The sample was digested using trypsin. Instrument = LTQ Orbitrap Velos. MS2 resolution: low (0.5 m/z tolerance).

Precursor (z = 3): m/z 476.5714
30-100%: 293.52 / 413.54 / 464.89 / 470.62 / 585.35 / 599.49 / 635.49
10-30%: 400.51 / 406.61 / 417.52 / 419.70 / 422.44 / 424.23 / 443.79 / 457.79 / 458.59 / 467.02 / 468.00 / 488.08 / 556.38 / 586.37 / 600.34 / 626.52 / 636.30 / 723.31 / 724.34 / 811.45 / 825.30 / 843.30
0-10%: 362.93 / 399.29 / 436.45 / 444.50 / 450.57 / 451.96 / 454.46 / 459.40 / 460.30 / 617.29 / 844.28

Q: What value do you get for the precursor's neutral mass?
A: Multiplying (m/z − 1.00728) by 3 gives a neutral mass of 1426.692 Da.

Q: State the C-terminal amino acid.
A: The residue is arginine (R).

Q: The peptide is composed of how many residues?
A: 13 residues long.

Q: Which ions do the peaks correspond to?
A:
293.52: y5(2+)
635.49: y11(2+)
585.35: y5
488.08: y8(2+) or y4
424.23: y11(3+)
843.30: b8
556.38: y9(2+)
406.61: y7(2+)
400.51: y10(3+)
586.37: y5 iso1
422.44: b8(2+)
811.45: y7
457.79: y12(3+)
844.28: b8 iso1
617.29: b6
399.29: y3-H2O

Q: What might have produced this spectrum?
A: GTASHYPEPANKR (very high)

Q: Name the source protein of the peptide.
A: Malic enzyme (BEMITA_LOCUS8305, A0A9P0C904), residues 572 to 584.